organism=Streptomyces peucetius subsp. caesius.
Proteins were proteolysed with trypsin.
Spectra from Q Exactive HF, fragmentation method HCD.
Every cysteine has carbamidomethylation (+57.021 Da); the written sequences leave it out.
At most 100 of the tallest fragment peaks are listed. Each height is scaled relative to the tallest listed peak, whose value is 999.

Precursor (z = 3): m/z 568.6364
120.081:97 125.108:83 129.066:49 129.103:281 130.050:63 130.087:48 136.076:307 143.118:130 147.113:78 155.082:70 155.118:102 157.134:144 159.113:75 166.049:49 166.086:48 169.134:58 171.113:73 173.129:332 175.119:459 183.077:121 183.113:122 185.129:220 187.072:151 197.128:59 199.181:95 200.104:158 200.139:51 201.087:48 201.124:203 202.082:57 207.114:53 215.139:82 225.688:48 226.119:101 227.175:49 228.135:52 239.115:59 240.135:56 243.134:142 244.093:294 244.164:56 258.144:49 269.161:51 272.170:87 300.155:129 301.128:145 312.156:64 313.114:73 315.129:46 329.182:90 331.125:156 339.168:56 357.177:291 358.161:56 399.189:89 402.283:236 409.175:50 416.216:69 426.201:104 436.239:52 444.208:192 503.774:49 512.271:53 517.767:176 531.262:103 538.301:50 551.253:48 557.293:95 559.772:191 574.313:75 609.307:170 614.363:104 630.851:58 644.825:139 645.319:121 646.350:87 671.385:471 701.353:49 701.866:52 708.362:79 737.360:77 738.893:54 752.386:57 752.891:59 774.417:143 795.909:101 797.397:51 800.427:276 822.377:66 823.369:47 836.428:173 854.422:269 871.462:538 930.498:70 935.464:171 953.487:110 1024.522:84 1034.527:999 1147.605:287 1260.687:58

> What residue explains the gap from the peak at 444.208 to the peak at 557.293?
It works out to 113.085, which fits leucine or isoleucine (L/I) (residue mass 113.084).

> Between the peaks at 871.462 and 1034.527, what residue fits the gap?
gap=163.065; residue=tyrosine (Y); residue mass=163.063

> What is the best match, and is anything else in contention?
LSGGELIYAEGPDKVR
Confidence: firm

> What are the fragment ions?
1034.527 is y9 | 871.462 is y8 | 671.385 is y6 | 175.119 is y1 | 173.129 is a2 | 136.076 is imm(Y) | 244.093 is int(GGE) | 357.177 is int(GGEL) | 1147.605 is y10 | 800.427 is y7 | 402.283 is y3 | 201.124 is b2 | 444.208 is b5 | 517.767 is y9++ | 331.125 is int(SGGE) | 187.072 is int(GE) | 243.134 is int(EL) | 300.155 is int(GEL) | 183.113 is b2-H2O | 183.077 is int(AE-H2O) | 426.201 is b5-H2O | 614.363 is y5 | 795.909 is y15++ | 557.293 is b6 | 199.181 is int(LI-CO) | 215.139 is int(EL-CO) | 574.313 is y10++ | 155.082 is int(GP) | 416.216 is a5 | 752.891 is y14++ iso1 | 630.851 is y11++ | 1260.687 is y11 | 752.386 is y14++ | 202.082 is int(SGG) | 240.135 is b3-H2O | 436.239 is y8++ | 227.175 is int(LI) | 258.144 is b3 | 201.087 is int(AE)

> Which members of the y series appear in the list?
y1, y3, y5, y6, y7, y8, y9, y10, y11, y14 and y15.

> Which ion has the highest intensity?
At m/z 1034.527 the ion is y9, which denotes the last 9 residues (YAEGPDKVR), charge 1+.

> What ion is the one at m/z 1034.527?
The ion observed at m/z 1034.527 is y9. It represents the last 9 residues (YAEGPDKVR), charge 1+.